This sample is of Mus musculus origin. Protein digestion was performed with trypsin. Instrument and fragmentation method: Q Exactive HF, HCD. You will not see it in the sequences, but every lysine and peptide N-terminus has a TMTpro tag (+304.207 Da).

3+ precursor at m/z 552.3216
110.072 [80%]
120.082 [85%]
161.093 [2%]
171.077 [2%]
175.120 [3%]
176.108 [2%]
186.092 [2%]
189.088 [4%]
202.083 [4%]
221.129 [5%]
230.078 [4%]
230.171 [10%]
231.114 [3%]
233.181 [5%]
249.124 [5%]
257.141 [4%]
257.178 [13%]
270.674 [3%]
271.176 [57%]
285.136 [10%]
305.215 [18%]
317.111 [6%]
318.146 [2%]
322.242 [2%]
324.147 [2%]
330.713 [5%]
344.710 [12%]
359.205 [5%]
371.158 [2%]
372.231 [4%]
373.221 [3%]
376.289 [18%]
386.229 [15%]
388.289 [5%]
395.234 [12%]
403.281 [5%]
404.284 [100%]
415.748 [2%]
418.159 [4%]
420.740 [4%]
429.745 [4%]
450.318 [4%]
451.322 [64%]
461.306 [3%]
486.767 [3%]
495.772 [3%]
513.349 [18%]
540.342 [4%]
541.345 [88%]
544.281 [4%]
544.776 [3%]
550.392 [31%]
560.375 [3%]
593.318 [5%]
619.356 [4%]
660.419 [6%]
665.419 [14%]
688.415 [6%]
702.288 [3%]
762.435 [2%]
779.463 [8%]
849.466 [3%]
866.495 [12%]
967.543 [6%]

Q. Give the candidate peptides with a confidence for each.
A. VHFTSNDVK [99%]

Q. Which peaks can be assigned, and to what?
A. y1 (451.32), y2 (550.39), y3 (665.42), y4 (779.46), y5 (866.50), y6 (967.54), b1 (404.28), b2 (541.35), b2++ (271.18), b3 (688.42), b3++ (344.71), b4++ (395.23), b6++ (495.77), y4-NH3 (762.44), y5-NH3 (849.47), b4-H2O++ (386.23), b5-H2O++ (429.75), b6-H2O++ (486.77), b7-H2O++ (544.28), b7-NH3++ (544.78), a1 (376.29), a2 (513.35), a3 (660.42), internal TS-CO (161.09), internal TS-H2O (171.08), internal TS (189.09), internal SN (202.08), internal FT-CO (221.13), internal ND (230.08), internal FT-H2O (231.11), internal FT (249.12), internal HF-CO (257.14), internal HF (285.14), internal SND (317.11), internal TSND (418.16), H immonium (110.07), F immonium (120.08), whole tag (305.22)

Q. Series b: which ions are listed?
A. b1, b2, b3, b4 and b6.

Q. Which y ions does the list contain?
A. y1, y2, y3, y4, y5 and y6.

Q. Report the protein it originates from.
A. Coxsackievirus and adenovirus receptor homolog (Cxadr, P97792), residues 91 to 99.

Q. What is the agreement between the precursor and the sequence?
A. The error is +5.7 ppm, given a calculated m/z of 552.3185.